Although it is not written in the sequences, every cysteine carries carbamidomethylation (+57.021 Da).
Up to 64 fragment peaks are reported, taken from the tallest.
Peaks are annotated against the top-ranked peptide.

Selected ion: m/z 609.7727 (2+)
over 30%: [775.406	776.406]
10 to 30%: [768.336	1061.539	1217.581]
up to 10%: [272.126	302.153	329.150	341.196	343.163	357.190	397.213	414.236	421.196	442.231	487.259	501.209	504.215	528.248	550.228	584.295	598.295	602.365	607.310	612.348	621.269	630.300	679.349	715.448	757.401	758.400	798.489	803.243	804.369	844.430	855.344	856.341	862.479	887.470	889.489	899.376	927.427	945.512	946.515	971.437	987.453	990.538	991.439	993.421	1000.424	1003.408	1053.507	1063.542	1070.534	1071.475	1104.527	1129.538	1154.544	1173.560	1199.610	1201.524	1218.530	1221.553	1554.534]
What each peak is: y4 at 550.228; y5 +A at 621.269; y6 +F at 768.336; y7 +M at 899.376; y8 +T at 1000.424; b3-18 at 302.153; precursor at 1218.530
Call: FATMFAEMDR
Certainty: fairly confident
Other possibilities: -
PTMs: none
Theoretical neutral mass: 1217.5209 Da
Backbone bonds with an ion: 5 of 9
Precursor neutral mass: 1217.531 Da
Further peaks fit a co-eluting peptide: GVDGIPALDMTK, 2+, precursor 608.82. Ions: b3 at 272.126; b5 at 442.231; y5 at 607.310; y7 at 775.406; y9 at 945.512

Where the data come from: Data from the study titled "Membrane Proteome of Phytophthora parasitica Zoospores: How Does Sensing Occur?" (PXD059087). Sample source (organism): Phytophthora nicotianae. Sample details: material: zoospore flagella membrane fraction; time: zoospore stage; medium: V8 liquid medium, then 2% water agar for 7 days, zoospores released in water; extract: membrane-enriched (Mem-PER), SDS-PAGE gel band in-gel tryptic digest. enzyme=trypsin. Tandem mass spectra were obtained on timsTOF Pro.